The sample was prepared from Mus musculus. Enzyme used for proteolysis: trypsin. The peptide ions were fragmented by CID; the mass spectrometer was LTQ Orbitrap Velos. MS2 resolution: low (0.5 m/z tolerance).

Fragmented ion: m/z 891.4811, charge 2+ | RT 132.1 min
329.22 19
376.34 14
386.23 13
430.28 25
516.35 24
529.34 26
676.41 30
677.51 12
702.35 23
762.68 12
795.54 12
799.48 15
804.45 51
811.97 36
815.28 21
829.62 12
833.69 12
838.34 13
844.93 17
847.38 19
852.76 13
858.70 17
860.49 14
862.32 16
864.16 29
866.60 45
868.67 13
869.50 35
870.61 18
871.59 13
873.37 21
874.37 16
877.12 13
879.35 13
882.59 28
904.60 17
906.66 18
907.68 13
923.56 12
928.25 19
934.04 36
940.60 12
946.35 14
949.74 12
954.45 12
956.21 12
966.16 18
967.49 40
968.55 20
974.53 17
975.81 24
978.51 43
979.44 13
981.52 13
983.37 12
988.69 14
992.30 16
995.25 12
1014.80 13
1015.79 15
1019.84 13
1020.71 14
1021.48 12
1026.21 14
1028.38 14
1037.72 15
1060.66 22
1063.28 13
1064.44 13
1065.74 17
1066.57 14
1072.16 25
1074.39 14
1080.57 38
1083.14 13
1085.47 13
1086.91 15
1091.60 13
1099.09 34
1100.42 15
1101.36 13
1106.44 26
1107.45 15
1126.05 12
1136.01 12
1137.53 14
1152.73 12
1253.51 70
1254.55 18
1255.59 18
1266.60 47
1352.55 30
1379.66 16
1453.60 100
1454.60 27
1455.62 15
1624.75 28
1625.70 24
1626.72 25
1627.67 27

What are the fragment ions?
1453.60 [y11+]; 1253.51 [y9+]; 804.45 [b5+]; 1266.60 [b9+]; 978.51 [y7+]; 967.49 [b6+]; 1080.57 [b7+]; 1352.55 [y10+]; 676.41 [b4+]; 882.59 [precursor-H2O++]; 1454.60 [y11+ isotope]; 1106.44 [y8+]; 529.34 [b3+]; 430.28 [b2+]; 516.35 [y3+]; 702.35 [y5+]; 815.28 [y6+]; 968.55 [b6+ isotope]; 329.22 [b1+]; 1254.55 [y9+ isotope]; 1379.66 [b10+]; 1107.45 [y8+ isotope]; 1137.53 [b8+]; 979.44 [y7+ isotope]; 677.51 [b4+ isotope]

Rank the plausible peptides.
(tmt)-VTVFQYIGELC(nem)R 0.99

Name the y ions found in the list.
y3, y5, y6, y7, y8, y9, y10 and y11.

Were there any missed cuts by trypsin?
Missed cleavages: none.